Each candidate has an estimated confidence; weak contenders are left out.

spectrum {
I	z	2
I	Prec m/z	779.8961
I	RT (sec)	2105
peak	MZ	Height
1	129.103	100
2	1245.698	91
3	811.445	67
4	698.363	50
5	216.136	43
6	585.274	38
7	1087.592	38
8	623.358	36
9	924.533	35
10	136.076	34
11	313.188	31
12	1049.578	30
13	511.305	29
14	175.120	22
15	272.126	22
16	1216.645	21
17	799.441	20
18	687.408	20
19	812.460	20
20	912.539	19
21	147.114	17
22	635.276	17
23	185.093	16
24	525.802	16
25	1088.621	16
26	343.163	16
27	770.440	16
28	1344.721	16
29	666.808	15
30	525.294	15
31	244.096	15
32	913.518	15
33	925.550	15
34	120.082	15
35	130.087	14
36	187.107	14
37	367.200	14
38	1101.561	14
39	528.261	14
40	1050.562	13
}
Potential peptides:
- DVGAQ[+0.9840]YIIIGHSER	99%
PTMs: deamidation on Q5
Explained intensity: 38%
Cleavages seen: 10 of 13
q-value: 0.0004
Neutral mass: 1557.778 Da
Annotation:
175.12: y1
528.26: y4
585.27: y5
698.36: y6
811.45: y7
924.53: y8
1087.59: y9
1216.65: y10
1344.72: y12
272.13: b3
343.16: b4
635.28: b6
187.11: a2
136.08: Y immonium

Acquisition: Digestion was done with trypsin. Spectra were acquired by HCD fragmentation; the instrument was LTQ Orbitrap Elite.